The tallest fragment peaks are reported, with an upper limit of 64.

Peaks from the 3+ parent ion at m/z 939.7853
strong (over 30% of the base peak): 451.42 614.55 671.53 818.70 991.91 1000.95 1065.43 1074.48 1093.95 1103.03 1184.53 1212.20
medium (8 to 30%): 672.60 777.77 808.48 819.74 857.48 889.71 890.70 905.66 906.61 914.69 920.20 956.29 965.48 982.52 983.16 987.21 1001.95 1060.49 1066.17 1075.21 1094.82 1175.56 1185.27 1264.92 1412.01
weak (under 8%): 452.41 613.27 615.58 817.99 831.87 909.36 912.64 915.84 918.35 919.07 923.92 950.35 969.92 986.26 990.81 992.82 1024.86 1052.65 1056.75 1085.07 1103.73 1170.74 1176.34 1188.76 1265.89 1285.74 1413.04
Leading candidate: TFFPEYTHQLFGDDETAFGYK(+304.21)
Reliability: leaning, 80%
Observed mass: 2816.334 Da
Explained peaks: 451.42 is y1+ | 614.55 is y2+ | 671.53 is y3+ | 818.70 is y4+ | 889.71 is y5+ | 990.81 is y6+ | 777.77 is y11++ | 808.48 is y18+++ | 857.48 is y19+++ | 1264.92 is b10+ | 1412.01 is b11+ | 914.69 is b15++ | 905.66 is b15-H2O++ | 956.29 is b16-H2O++ | 452.41 is y1+ isotope | 615.58 is y2+ isotope | 672.60 is y3+ isotope | 819.74 is y4+ isotope | 890.70 is y5+ isotope | 1265.89 is b10+ isotope | 1413.04 is b11+ isotope

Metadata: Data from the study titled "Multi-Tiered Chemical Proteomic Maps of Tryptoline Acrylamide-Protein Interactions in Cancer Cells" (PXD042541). The material is from Homo sapiens. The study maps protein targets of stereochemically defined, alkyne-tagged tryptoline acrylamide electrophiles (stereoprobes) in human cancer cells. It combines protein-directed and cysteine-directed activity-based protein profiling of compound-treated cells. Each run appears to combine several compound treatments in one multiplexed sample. Recorded for this sample: strain: Ramos; material: cells. The peptides come from proteins digested with trypsin. Fragmentation method: CID. MS2 resolution: low (0.5 m/z tolerance).